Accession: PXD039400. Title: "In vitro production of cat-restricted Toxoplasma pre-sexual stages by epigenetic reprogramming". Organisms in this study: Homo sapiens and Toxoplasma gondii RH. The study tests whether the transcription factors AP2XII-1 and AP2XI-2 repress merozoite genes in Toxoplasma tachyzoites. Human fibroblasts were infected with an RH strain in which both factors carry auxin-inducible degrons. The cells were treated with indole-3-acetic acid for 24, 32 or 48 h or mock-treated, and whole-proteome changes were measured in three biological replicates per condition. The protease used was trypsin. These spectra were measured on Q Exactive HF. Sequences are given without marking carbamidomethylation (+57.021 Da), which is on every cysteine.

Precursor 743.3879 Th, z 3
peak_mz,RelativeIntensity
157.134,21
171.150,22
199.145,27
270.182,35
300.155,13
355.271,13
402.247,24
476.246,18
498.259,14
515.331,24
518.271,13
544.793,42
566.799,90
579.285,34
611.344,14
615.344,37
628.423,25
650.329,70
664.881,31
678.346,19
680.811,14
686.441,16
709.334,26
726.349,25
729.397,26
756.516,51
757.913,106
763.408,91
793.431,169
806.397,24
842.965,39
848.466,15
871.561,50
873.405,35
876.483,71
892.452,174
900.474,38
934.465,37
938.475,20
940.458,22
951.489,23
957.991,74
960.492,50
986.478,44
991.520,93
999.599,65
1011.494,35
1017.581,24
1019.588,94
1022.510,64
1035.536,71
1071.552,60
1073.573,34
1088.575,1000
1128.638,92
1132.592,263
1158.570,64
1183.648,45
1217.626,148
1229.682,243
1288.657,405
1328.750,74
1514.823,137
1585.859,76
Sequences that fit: {"ALEDDVAGEVTEQDKLILNR": "99%"}
Theoretical neutral mass: 2227.1332 Da
Error: +3.9 ppm
Matched intensity: 29%
Backbone bonds with an ion: 15 of 19
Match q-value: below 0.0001
Protein match: FACT complex subunit (BN1205_052330, A0A125YHC5)
Taxon: Toxoplasma gondii
Neutral mass: 2227.142 Da
Order not fixed by the main ion series: A1-L2, Q13-D14, L18-R20
Fragment assignments: 157.134 [a2+], 355.271 [int. KLI], 402.247 [y3+], 515.331 [y4+], 615.344 [y10++], 628.423 [y5+], 664.881 [y11++], 729.397 [y12++], 756.516 [y6+], 757.913 [y13++], 793.431 [y14++], 842.965 [y15++], 900.474 [y16++], 957.991 [y17++], 999.599 [y8+], 1022.510 [y18++], 1128.638 [y9+], 1229.682 [y10+], 1328.750 [y11+], 1514.823 [y13+], 1585.859 [y14+]